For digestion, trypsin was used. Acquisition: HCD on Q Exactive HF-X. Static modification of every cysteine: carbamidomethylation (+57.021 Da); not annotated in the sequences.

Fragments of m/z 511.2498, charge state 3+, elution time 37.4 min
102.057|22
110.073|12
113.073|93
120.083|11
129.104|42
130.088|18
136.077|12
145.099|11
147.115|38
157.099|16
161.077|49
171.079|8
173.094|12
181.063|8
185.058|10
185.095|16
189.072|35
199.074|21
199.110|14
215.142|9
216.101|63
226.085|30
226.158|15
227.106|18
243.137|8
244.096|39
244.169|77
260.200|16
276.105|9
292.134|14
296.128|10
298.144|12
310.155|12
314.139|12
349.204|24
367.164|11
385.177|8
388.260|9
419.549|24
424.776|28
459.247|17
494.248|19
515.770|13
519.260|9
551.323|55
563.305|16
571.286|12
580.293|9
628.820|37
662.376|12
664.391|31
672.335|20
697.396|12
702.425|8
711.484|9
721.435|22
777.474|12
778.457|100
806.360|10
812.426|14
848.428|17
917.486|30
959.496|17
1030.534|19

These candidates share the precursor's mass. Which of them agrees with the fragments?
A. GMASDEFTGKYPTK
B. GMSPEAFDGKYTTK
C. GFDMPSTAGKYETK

Best fit: B

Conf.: 0.99
Ions assigned:
- 147.12: y1+
- 697.40: y6+
- 349.20: y6++
- 812.43: y7+
- 959.50: y8+
- 1030.53: y9+
- 515.77: y9++
- 580.29: y10++
- 628.82: y11++
- 419.55: y11+++
- 672.34: y12++
- 189.07: b2+
- 276.11: b3+
- 129.10: y1-H2O+
- 130.09: y1-NH3+
- 571.29: y10-H2O++
- 161.08: a2+
- 296.13: internal-SPE-H2O
- 298.14: internal-PEA
- 314.14: internal-SPE
- 385.18: internal-SPEA
- 102.06: imm. E
- 120.08: imm. F
- 136.08: imm. Y